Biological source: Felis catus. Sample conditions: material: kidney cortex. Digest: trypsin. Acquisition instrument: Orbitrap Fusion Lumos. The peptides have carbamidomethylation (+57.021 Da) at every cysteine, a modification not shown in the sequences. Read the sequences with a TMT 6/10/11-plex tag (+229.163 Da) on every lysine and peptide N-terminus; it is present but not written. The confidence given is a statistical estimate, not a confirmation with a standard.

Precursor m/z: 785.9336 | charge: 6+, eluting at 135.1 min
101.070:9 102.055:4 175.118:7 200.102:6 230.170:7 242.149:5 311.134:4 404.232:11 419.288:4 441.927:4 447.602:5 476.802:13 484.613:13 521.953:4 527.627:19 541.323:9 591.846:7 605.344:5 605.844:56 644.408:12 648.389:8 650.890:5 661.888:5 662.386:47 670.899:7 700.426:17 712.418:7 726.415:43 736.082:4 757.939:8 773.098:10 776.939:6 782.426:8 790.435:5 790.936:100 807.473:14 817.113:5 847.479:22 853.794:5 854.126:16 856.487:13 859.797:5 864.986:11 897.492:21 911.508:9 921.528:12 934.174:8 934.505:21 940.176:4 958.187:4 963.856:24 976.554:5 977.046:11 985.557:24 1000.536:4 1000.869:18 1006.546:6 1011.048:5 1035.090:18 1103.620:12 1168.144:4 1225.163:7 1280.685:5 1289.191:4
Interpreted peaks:
175.118  y1 +R
644.408  y6
856.487  y8 +PD
650.890  y10^2 +SK
700.426  y11^2 +V
757.939  y12^2 +D
807.473  y13^2 +V
864.986  y14^2 +D
921.528  y15^2 +I
985.557  y16^2 +Q
1035.090  y17^2 +V
1103.620  y18^2 +H
736.082  y18^3
1225.163  y20^2 +DQ
817.113  y20^3
1289.191  y21^2 +Q
859.797  y21^3
897.492  y22^3 +I
940.176  y23^3 +Q
963.856  y24^3 +A
1006.546  y25^3 +Q
419.288  b3^2 +KLH
476.802  b4^2 +D
541.323  b5^2 +E
605.844  b6^2 +E
404.232  b6^3
662.386  b7^2 +I
441.927  b7^3
726.415  b8^2 +Q
484.613  b8^3
790.936  b9^2 +E
527.627  b9^3
847.479  b10^2 +L
911.508  b11^2 +Q
1011.048  b13^2 +AQ
976.554  y16-H2O^2
977.046  y16-NH3^2
1280.685  y21-NH3^2
782.426  b9-NH3^2
200.102  int(QA)
242.149  int(IQ)
101.070  imm Q
102.055  imm E
230.170  intact tag
Candidate: KLHDEEIQELQAQIQDQHVQIDVDVSKPDLTAALR
Est. probability: 99%
Mods: only the fixed ones; Formula: C197[13C]12H344N53[15N]3O66; Calculated mass: 4709.5597 Da; Error: -0.4 ppm; Explained intensity: 81%; Backbone bonds with an ion: 25 of 34; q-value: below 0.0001; Protein: Vimentin (VIM, A0ABI7YXG4); Residues: 236-270; Precursor neutral mass: 4709.558 Da; Stretches of unproven order: K1-H3, D16-Q17, S26-K27, P28-D29, L30-L34